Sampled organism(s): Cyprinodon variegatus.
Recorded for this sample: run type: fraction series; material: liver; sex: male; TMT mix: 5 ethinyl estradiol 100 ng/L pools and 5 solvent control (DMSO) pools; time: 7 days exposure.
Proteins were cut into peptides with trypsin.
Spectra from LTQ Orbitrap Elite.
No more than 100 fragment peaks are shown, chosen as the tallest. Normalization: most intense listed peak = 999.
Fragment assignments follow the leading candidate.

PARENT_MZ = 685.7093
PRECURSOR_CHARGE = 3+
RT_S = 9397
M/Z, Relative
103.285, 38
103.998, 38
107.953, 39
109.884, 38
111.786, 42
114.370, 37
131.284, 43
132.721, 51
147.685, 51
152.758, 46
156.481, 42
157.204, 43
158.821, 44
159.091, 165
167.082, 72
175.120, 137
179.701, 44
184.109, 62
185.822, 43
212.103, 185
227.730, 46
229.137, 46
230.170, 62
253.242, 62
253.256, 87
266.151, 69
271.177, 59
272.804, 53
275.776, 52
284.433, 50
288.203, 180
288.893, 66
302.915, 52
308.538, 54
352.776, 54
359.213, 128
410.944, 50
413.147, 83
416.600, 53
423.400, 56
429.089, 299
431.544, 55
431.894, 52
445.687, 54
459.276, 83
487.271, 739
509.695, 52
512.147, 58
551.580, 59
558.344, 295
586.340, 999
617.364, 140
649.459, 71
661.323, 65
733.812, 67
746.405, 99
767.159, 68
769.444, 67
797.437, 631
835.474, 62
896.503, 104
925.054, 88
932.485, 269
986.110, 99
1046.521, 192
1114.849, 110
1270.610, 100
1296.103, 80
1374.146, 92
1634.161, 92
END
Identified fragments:
y1 175.120
y2 288.203
y5 617.364
y6 746.405
y7 932.485
y8 1046.521
b1 359.213
b2 487.271
b3 586.340
b5 797.437
b6 896.503
y2-NH3 271.177
a2 459.276
a3 558.344
a5 769.444
int PN-CO 184.109
int PN 212.103
immonium W 159.091
tag ion 230.170
Best match: (+229.16)-EQVPNVLNWETVELR
Estimated probability: 0.99
Competing matches: none in contention
PTMs: a TMT 6/10/11-plex tag on the N-terminus; Theoretical neutral mass: 2054.0999 Da; Mass error: +3.0 ppm; Explained intensity: 58%; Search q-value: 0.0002